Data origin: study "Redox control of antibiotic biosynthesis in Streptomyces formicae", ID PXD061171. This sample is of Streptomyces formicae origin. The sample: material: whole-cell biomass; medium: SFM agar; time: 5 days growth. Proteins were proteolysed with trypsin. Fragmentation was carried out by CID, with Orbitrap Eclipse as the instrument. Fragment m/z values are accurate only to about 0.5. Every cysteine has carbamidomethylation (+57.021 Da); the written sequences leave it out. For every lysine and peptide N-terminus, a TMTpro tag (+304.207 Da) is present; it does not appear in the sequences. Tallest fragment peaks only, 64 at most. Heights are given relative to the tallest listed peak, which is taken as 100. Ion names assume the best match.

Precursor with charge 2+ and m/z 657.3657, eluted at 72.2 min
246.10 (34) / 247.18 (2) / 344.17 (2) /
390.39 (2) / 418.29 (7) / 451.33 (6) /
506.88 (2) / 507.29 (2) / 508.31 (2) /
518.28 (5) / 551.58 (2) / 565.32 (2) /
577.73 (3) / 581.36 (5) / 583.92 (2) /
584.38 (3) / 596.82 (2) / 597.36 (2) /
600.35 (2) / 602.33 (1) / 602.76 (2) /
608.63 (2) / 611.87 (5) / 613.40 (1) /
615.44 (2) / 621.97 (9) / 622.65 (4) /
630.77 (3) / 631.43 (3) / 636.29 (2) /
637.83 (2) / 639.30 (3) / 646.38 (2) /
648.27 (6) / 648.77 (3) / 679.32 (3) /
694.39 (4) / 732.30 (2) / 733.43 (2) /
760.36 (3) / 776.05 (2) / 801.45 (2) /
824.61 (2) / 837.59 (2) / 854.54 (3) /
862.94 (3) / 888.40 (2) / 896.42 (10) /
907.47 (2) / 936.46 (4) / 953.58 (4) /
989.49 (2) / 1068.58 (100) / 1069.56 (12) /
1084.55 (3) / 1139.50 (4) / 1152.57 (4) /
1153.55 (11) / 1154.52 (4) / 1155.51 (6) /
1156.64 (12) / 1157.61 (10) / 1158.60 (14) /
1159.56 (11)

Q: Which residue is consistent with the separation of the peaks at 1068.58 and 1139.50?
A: The peaks are 70.92 apart, matching alanine (A) with residue mass 71.04.

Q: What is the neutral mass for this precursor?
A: With 1.00728 as the proton mass, (m/z − 1.00728) × 2 = 1312.717 Da.

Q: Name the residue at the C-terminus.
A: Residue: arginine (R).

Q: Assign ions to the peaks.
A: 1068.58 [b6], 246.10 [y2], 1069.56 [b6 M+1], 896.42 [y7], 418.29 [b1], 581.36 [b2], 1139.50 [b7], 953.58 [b5], 694.39 [b3], 854.54 [b4], 733.43 [y6], 390.39 [a1]

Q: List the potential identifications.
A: LYLCVDAR, confident

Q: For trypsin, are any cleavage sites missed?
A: Count: 0.

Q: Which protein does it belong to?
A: Thiamine-phosphate synthase (thiE, A0A291Q6I7), residues 15 to 22.

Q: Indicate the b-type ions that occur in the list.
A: b1, b2, b3, b4, b5, b6 and b7.

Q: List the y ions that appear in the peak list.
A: y2, y6 and y7.